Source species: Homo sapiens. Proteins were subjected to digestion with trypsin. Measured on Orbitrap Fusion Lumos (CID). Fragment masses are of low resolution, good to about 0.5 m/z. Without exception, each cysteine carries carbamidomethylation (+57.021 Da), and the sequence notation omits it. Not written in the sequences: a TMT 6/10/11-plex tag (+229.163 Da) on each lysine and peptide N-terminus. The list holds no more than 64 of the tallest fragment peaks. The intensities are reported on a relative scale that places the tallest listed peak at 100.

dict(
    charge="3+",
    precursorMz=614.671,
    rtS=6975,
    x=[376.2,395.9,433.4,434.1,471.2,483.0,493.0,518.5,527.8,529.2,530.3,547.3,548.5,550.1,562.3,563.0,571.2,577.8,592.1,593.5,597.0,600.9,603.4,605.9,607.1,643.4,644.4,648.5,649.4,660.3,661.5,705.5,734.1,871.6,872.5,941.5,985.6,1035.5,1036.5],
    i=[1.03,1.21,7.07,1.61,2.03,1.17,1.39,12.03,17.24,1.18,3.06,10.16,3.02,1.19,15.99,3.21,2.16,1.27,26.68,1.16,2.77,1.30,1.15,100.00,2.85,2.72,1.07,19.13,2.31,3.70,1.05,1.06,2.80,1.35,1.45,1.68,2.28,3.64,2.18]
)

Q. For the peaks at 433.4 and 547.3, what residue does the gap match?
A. The separation is 113.9, consistent with asparagine (N) at residue mass 114.0.

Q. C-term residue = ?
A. The residue is lysine (K).

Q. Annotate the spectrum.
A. y2 +GK 433.4, y3 +N 547.3, y9^2 605.9, b3 +AAV 471.2, b8 1035.5, b8^2 518.5, b9^2 +F 592.1, b10^2 +I 648.5, b12^2 +NG 734.1, y3-17 530.3, y4-17 643.4, y3 13C 548.5, y4-17 13C 644.4, b8 13C 1036.5

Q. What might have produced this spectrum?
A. AAVCGFEAFINGK, almost certain